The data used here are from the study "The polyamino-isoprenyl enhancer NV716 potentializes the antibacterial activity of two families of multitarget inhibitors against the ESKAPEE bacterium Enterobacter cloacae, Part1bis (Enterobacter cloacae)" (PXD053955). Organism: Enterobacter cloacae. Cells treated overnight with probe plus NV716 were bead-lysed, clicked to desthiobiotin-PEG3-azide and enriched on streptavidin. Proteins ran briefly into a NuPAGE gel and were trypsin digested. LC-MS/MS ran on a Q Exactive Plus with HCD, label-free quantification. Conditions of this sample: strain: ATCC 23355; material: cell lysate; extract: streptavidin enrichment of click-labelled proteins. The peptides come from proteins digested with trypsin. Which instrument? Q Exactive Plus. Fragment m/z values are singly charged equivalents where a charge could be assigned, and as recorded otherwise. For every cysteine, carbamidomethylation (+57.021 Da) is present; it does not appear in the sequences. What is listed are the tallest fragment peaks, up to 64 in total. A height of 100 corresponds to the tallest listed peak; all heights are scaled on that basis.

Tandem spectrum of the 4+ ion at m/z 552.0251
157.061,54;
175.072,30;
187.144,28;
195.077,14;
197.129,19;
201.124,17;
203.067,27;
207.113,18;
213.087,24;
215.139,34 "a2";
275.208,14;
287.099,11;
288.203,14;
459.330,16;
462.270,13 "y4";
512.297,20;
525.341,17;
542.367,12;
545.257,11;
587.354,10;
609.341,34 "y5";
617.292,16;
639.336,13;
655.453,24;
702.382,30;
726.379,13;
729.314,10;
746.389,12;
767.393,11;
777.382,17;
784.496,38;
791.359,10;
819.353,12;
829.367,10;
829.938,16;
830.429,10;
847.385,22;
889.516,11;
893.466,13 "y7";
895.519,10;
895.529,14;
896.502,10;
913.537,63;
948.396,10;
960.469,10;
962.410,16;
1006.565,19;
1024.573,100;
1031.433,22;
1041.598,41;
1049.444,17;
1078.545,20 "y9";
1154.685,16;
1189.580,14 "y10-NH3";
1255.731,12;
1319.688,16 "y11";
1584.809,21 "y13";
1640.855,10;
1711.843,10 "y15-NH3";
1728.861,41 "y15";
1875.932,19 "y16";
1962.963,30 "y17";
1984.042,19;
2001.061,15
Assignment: ELSFGSHQLQGQFHFSLSR, probability 99%
Theoretical neutral mass: 2204.0763 Da
Bonds covered: 9 of 18
From protein: Beta-galactosidase (lacZ, A0A7H8UJY5)
Protein's organism: Enterobacter cloacae
Residues the ladder does not order: E1-L2, G5-S6, H7-Q8, L9-Q10, G11-Q12, F13-H14, S16-R19